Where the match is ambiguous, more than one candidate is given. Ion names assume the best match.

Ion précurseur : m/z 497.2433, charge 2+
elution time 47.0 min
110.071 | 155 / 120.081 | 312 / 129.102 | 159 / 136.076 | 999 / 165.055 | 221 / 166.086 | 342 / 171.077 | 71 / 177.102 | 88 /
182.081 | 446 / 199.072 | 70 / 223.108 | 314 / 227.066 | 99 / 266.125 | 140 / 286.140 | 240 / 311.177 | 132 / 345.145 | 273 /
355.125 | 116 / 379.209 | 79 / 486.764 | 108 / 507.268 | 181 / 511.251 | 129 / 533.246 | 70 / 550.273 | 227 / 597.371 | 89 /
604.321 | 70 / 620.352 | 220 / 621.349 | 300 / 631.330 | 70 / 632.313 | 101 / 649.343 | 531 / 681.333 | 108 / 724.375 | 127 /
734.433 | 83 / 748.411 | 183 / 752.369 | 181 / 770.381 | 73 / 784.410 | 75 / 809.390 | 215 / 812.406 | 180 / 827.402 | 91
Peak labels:
182.081	y1
345.145	y2
266.125	b3
379.209	b4
550.273	b6
649.343	b7
812.406	b8
533.246	b6-17
631.330	b7-18
632.313	b7-17
621.349	a7
784.410	a8
110.071	immonium H
136.076	immonium Y
Top hit: AGHLNGVYY
Confidence: firm, 99%
Not ruled out: none
Monoisotopic mass: 992.4716 Da | Precursor error: +0.5 ppm | Bonds covered: 5 of 8 | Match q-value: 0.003 | Protein: Fibrinogen gamma chain (FGG, P02679) | Protein positions: 367-375 | Organism: Homo sapiens
Probably mixed in: EDQLRGAGF [z=2] - y1 166.086, y2 223.108, y5 507.268, y6 620.352, y7 748.411, b7 770.381, b8 827.402

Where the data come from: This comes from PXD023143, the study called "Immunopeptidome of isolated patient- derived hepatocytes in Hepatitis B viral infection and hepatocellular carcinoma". The sample is from Homo sapiens. The sample: extract: HLA-I bound peptides (immunoprecipitation). Protease treatment was omitted before the peptides were measured. Which instrument and fragmentation? Orbitrap Fusion Lumos and HCD.